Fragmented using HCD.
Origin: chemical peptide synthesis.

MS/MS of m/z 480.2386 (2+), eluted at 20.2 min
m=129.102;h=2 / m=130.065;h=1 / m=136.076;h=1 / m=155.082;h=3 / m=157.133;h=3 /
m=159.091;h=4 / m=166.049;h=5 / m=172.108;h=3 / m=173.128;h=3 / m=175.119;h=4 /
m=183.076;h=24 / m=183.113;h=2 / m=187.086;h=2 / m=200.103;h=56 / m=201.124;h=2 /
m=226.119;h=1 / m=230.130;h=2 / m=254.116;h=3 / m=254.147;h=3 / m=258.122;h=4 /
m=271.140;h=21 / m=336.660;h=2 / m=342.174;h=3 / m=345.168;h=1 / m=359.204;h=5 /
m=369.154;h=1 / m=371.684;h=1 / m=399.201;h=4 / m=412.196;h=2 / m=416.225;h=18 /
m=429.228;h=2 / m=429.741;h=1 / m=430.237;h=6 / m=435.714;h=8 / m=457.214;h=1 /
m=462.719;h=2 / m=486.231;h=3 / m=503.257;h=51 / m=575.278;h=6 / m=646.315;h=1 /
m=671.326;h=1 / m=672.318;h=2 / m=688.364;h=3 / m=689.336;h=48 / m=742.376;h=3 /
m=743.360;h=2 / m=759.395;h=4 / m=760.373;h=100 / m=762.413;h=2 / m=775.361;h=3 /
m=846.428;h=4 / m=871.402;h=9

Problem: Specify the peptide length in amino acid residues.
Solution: Number of residues: 9.

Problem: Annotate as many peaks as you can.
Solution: 175.119: y1 +R | 359.204: y3 +PS | 416.225: y4 +G | 503.257: y5 +S | 689.336: y6 +W | 345.168: y6 2+ | 760.373: y7 +A | 200.103: b2 +AQ | 271.140: b3 +A | 457.214: b4 +W | 342.174: y3-NH3 | 399.201: y4-NH3 | 486.231: y5-NH3 | 671.326: y6-H2O | 336.660: y6-NH3 2+ | 371.684: y7-H2O 2+ | 871.402: y8-NH3 | 435.714: y8-H2O 2+ | 183.076: b2-NH3 | 254.116: b3-NH3 | 172.108: a2 | 155.082: int. GP | 230.130: int. AW-CO | 258.122: int. AW | 159.091: W immonium

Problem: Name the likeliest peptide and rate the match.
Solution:
- AQAWSGPSR	near certain

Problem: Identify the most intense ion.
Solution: m/z 760.373 is identified as y7, representing the last 7 residues (AWSGPSR), charge 1+.

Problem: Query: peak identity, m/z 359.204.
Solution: The annotation at m/z 359.204 is y3, which stands for the last 3 residues (PSR), charge 1+.

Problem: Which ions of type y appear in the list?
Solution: y1, y3, y4, y5, y6 and y7.